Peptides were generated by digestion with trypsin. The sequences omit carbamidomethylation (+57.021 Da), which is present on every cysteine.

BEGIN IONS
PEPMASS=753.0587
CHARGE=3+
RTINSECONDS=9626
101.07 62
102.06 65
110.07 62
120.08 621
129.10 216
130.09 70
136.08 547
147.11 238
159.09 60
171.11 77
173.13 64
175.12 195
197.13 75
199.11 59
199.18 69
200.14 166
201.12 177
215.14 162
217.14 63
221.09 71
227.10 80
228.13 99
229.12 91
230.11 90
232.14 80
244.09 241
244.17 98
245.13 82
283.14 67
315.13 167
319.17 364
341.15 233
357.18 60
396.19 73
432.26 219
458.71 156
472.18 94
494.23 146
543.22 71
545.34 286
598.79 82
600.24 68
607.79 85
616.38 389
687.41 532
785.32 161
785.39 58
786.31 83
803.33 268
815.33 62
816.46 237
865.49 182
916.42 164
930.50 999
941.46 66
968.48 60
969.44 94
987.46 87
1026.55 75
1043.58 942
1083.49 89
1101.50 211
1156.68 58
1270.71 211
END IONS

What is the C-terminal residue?
Arginine, symbol R.

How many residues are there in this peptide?
It has 23 residues.

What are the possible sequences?
QTAGMAGADLANIINEAALLSGR (confident)

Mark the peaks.
930.50 [y9] | 1043.58 [y10] | 687.41 [y7] | 616.38 [y6] | 319.17 [y3] | 545.34 [y5] | 803.33 [b9] | 244.09 [int NE] | 816.46 [y8] | 341.15 [b4-NH3] | 432.26 [y4] | 1270.71 [y12] | 1101.50 [b12] | 175.12 [y1] | 201.12 [int LS] | 315.13 [int NEA] | 200.14 [int NI-CO] | 916.42 [b10] | 785.32 [b9-H2O] | 228.13 [int NI] | 969.44 [b11-H2O] | 472.18 [b5-NH3] | 229.12 [int DL] | 230.11 [b2] | 1083.49 [b12-H2O] | 987.46 [b11] | 786.31 [b9-NH3] | 232.14 [y2] | 1026.55 [y10-NH3] | 543.22 [b6-NH3] | 600.24 [b7-NH3] | 283.14 [b3-H2O] | 102.06 [E immonium] | 173.13 [int LS-CO] | 101.07 [a1] | 357.18 [int INE]

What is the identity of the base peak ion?
m/z 930.50 corresponds to y9, i.e. the last 9 residues (NEAALLSGR), charge 1+.

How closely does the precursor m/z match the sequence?
The calculated m/z comes out at 753.0584, for an error of +0.5 ppm.